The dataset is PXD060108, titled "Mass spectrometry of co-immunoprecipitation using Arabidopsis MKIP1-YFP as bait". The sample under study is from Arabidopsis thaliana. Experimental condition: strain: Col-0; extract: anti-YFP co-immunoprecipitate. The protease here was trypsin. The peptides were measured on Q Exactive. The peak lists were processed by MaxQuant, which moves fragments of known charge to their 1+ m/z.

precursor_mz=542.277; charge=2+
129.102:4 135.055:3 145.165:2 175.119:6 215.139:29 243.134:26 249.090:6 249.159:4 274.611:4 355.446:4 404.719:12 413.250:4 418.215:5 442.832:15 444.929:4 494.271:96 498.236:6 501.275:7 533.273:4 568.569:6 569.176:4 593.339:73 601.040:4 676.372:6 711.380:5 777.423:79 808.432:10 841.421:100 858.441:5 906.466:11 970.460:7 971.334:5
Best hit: LETM[Oxidation]VGVYR, 98%
Monoisotopic mass: 1082.5430 Da; Matched intensity: 80%; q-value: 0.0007; Neutral mass: 1082.539 Da; Order not fixed by the main ion series: T3-M4, G6-Y8
Marked peaks: 175.12 [y1], 494.27 [y4], 593.34 [y5], 841.42 [y7], 970.46 [y8], 243.13 [b2], 676.37 [y6-CH4SO], 777.42 [y7-CH4SO], 906.47 [y8-CH4SO], 215.14 [a2], 533.27 [parent-H2O++], 249.09 [internal TM[Oxidation]]